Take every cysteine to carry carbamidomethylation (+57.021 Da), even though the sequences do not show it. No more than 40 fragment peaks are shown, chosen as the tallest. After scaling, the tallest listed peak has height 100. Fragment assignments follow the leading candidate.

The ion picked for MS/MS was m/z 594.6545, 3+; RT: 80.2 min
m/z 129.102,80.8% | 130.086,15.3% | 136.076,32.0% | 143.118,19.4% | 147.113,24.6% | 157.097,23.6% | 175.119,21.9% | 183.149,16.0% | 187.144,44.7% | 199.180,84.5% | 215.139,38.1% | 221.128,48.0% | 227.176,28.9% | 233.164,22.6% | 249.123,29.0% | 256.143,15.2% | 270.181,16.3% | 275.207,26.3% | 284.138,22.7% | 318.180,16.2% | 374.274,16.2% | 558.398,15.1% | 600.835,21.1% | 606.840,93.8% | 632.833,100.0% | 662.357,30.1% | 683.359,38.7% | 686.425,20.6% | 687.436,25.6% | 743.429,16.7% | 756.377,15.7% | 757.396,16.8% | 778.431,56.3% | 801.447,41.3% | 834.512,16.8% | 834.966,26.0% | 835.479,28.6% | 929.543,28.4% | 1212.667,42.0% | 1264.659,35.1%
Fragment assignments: 147.113 y1, 275.207 y2, 374.274 y3, 558.398 y5, 687.436 y6, 834.512 y7, 1264.659 y11, 632.833 y11^2, 683.359 y12^2, 157.097 b2, 270.181 b3, 130.086 y1-NH3, 600.835 y11-CH4SO^2, 129.102 a2, 318.180 int(GLF)
ID: VGLFTPDM[Oxidation]AFEAIVKK
Match probability: 0.99
Close rivals: none
Modifications: oxidation on M8
Precursor error: -0.9 ppm
Intensity explained: 36%
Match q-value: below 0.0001
Residues the ladder does not order: V1-G2, P6-A9, A12-I13

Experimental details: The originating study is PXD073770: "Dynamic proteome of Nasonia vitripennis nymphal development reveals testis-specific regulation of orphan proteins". Biological source: Nasonia vitripennis. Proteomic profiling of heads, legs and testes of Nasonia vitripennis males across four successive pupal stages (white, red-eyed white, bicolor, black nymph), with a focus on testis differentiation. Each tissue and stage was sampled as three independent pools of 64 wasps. Protein digestion was performed with trypsin. Spectra from Q Exactive HF.